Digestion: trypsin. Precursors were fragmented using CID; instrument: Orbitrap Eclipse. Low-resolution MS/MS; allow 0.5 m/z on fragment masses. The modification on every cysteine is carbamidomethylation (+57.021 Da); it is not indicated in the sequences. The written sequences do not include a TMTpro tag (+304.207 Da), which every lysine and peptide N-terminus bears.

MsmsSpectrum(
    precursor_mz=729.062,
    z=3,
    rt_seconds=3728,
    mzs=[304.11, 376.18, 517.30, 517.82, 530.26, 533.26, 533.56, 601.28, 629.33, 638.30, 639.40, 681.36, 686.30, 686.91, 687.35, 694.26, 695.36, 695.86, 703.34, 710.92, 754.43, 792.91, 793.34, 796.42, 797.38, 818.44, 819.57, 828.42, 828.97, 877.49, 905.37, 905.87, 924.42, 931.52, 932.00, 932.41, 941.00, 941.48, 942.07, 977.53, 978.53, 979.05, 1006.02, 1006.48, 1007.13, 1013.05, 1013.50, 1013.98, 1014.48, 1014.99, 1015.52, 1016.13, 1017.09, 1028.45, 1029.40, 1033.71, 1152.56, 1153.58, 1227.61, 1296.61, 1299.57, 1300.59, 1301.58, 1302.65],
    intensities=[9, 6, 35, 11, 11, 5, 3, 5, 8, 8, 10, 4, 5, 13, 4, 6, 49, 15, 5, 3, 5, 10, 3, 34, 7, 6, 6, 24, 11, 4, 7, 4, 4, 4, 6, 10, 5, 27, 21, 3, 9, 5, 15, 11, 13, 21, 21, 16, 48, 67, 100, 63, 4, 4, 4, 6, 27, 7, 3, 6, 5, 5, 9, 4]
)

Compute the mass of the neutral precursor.
Evaluating 3 × (m/z − 1.00728) gives 2184.164 Da.

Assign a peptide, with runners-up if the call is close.
ASAFDQIDKAPEER - high, 99%

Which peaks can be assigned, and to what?
y2: 304.11
b1: 376.18
y6++: 517.30
y4: 530.26
y5: 601.28
b4: 681.36
y9++: 695.36
b9++: 792.91
b5: 796.42
b5 13C: 797.38
b10++: 828.42
b6: 924.42
b12++: 941.48
b13++: 1006.02
y6-H2O: 1015.52
y6: 1033.71
b8: 1152.56
b8 13C: 1153.58

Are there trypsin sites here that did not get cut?
Missed cleavage count: 1; located after K9.

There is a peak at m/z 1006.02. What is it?
Ion: b13++. m/z: 1006.02. Corresponds to the first 13 residues (ASAFDQIDKAPEE), charge 2+.